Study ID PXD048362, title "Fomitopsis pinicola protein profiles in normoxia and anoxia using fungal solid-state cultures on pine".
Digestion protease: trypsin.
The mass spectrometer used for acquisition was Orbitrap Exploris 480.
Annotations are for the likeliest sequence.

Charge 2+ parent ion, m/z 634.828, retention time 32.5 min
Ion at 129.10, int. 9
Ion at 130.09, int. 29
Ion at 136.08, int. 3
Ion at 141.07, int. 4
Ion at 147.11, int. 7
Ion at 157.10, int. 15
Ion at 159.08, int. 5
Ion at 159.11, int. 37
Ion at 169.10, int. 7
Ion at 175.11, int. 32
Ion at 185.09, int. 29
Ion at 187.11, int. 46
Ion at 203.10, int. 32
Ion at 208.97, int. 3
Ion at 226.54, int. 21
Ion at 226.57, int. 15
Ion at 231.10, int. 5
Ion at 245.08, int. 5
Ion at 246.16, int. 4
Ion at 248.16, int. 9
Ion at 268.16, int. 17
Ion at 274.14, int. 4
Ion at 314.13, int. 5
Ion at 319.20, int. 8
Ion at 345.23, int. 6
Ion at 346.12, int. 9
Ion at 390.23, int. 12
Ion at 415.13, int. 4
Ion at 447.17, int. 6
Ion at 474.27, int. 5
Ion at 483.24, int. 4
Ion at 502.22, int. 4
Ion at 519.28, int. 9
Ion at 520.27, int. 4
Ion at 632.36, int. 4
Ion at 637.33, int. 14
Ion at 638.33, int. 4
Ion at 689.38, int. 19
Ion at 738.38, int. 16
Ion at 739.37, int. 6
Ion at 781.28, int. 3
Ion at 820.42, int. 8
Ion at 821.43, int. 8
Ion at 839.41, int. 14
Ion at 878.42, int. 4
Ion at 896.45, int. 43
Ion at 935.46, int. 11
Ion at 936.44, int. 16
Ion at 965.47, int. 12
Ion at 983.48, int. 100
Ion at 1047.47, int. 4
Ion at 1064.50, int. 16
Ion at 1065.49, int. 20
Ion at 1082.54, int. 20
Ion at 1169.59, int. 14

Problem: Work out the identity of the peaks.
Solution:
136.08  imm. Y
141.07  int. GT-H2O
159.08  int. GT
159.11  a2
169.10  b2-H2O
187.11  b2
246.16  y2
268.16  b3-H2O
274.14  int. SVS
345.23  y3
474.27  y4
483.24  y9-H2O 2+
637.33  y5
738.38  y6
821.43  y7-H2O
896.45  y8
965.47  y9-H2O
983.48  y9
1082.54  y10
1169.59  y11

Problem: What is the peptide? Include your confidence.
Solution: VSVSGTTYEVAR
Certainty: 99%
Other candidates: none
Another precursor seems to contribute: TTEDMGLEAATK, 2+, precursor 633.80. Ions: y1 147.11, b2 203.10, y2 248.16, y3 319.20, y4 390.23, b4 447.17, y5 519.28, y6 632.36, y7 689.38, y8 820.42, y9 935.46